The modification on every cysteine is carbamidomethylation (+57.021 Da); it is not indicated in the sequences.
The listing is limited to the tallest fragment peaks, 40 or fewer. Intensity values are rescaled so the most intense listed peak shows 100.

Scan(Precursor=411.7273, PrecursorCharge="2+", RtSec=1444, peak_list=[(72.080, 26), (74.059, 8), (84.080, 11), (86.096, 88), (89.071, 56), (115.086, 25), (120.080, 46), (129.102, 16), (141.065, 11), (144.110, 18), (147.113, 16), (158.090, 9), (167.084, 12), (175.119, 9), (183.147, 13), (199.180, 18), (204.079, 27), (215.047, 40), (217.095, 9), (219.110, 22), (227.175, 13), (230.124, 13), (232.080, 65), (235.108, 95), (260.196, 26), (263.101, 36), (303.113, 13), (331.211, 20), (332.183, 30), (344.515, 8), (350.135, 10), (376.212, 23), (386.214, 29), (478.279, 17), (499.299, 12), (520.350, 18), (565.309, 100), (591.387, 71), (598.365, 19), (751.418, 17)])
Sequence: ACAFLLK
Chance of being right: 98%
Close rivals: -
Modifications: only the fixed ones
Chemical formula: C38H63N9O9S
Calculated mass: 821.4469 Da
Bonds covered: 5 of 6
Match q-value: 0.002
From protein: Acetyltransferase component of pyruvate dehydrogenase complex (aceF, A0A7L9GK78)
Species: Pseudomonas taiwanensis
What each peak is: [(147.113, "y1"), (260.196, "y2"), (520.350, "y4"), (591.387, "y5"), (751.418, "y6"), (376.212, "y6^2+"), (303.113, "b3"), (129.102, "y1-H2O"), (204.079, "a2"), (84.080, "imm. K-NH3"), (86.096, "imm. L/I"), (120.080, "imm. F")]

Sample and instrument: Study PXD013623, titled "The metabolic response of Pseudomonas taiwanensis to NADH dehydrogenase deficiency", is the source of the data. Taxon: Pseudomonas taiwanensis. Experimental condition: strain: VLB120; material: cells. Digested with trypsin. MS used: 6550 iFunnel Q-TOF LC/MS.